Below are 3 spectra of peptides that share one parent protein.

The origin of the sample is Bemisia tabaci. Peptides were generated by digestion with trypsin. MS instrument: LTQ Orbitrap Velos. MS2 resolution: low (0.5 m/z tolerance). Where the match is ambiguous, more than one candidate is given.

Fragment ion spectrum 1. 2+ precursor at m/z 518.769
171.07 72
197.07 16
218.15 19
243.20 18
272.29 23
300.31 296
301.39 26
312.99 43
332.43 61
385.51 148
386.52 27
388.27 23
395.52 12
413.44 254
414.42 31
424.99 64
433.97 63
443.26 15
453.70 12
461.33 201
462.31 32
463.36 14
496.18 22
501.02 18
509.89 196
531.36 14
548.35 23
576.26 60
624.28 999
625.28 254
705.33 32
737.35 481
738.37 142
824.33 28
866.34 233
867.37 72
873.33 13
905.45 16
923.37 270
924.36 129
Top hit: IGELYENAK
Match confidence: 99%
Peak labels:
* 171.07 = b2
* 218.15 = y2
* 272.29 = a3
* 300.31 = b3
* 413.44 = b4
* 414.42 = b4 isotope
* 433.97 = y7++
* 461.33 = y4
* 509.89 = prec-H2O++
* 548.35 = a5
* 576.26 = b5
* 624.28 = y5
* 625.28 = y5 isotope
* 705.33 = b6
* 737.35 = y6
* 738.37 = y6 isotope
* 866.34 = y7
* 867.37 = y7 isotope
* 923.37 = y8
* 924.36 = y8 isotope

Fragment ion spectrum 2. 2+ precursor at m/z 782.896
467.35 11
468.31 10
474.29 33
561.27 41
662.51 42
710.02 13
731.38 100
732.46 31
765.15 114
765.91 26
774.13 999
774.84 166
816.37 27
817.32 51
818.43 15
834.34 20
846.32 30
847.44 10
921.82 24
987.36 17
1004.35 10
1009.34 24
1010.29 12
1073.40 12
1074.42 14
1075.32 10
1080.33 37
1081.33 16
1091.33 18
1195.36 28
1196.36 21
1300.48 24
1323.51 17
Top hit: QLKDAYDGLSPETK
Match confidence: 99%
Peak labels:
* 474.29 = y4
* 561.27 = y5
* 662.51 = y12++
* 731.38 = y7
* 732.46 = y7 isotope
* 774.13 = prec-H2O++
* 774.84 = prec-NH3++
* 816.37 = b7-H2O
* 817.32 = b7-NH3
* 818.43 = b7-NH3 isotope
* 834.34 = b7
* 846.32 = y8
* 847.44 = y8 isotope
* 1009.34 = y9
* 1010.29 = y9 isotope
* 1080.33 = y10
* 1081.33 = y10 isotope
* 1195.36 = y11
* 1196.36 = y11 isotope
* 1300.48 = b12-NH3

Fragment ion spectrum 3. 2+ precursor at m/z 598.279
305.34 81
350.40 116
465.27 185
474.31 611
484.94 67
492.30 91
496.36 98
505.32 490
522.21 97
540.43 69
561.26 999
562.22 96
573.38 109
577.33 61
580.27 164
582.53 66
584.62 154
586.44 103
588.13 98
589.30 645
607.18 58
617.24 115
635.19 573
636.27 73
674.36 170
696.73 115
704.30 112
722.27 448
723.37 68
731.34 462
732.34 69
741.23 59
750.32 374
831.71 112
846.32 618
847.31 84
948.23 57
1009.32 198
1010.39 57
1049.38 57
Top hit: DAYDGLSPETK
Match confidence: 99%
Peak labels:
* 465.27 = b4
* 474.31 = y4
* 496.36 = y9-H2O++
* 505.32 = y9++
* 522.21 = b5
* 561.26 = y5
* 562.22 = y5 isotope
* 589.30 = prec-H2O++
* 607.18 = a6
* 617.24 = b6-H2O
* 635.19 = b6
* 636.27 = b6 isotope
* 674.36 = y6
* 704.30 = b7-H2O
* 722.27 = b7
* 723.37 = b7 isotope
* 731.34 = y7
* 732.34 = y7 isotope
* 846.32 = y8
* 847.31 = y8 isotope
* 948.23 = b9
* 1009.32 = y9
* 1010.39 = y9 isotope
* 1049.38 = b10

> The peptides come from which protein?
Uncharacterized protein (BEMITA_LOCUS3668, A0A9P0A4H1).

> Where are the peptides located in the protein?
QLKDAYDGLSPETK (54-67), DAYDGLSPETK (57-67), IGELYENAK (108-116).

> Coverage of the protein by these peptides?
A total of 23 of 125 residues (18%).